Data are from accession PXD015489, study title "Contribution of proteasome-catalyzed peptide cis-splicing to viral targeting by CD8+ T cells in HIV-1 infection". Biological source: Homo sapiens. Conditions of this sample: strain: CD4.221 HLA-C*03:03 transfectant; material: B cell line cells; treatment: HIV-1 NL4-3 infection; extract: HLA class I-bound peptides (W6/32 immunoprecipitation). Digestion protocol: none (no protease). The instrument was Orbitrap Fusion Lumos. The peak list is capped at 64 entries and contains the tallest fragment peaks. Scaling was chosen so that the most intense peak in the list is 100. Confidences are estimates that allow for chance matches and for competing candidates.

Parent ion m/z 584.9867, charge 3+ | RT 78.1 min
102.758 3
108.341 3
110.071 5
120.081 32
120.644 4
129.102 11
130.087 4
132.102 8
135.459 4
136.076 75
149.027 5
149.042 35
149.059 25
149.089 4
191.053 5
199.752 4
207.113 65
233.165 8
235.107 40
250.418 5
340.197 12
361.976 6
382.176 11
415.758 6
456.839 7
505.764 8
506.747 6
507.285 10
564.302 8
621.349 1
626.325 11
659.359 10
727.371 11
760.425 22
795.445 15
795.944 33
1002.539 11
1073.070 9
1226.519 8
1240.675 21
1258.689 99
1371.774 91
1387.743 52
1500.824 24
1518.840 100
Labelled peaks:
* 132.102 = y1
* 340.197 = y3
* 626.325 = y6
* 727.371 = y7
* 1002.539 = y9
* 1258.689 = y12
* 1371.774 = y13
* 1518.840 = y14
* 795.445 = y15 2+
* 235.107 = b2
* 382.176 = b3
* 1240.675 = y12-H2O
* 1500.824 = y14-H2O
* 207.113 = a2
* 110.071 = H immonium
* 120.081 = F immonium
* 136.076 = Y immonium
Possible identities:
* YAFLGAKFKTSAQHAL: near certain
Mods: none | Bonds covered: 9 of 15 | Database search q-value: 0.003 | Protein: C-X-C chemokine receptor type 4 (CXCR4, P61073) | Position in protein: 302-317 | Taxon: Homo sapiens | Stretches of unproven order: G5-K7, F8-K9, S11-Q13, H14-A15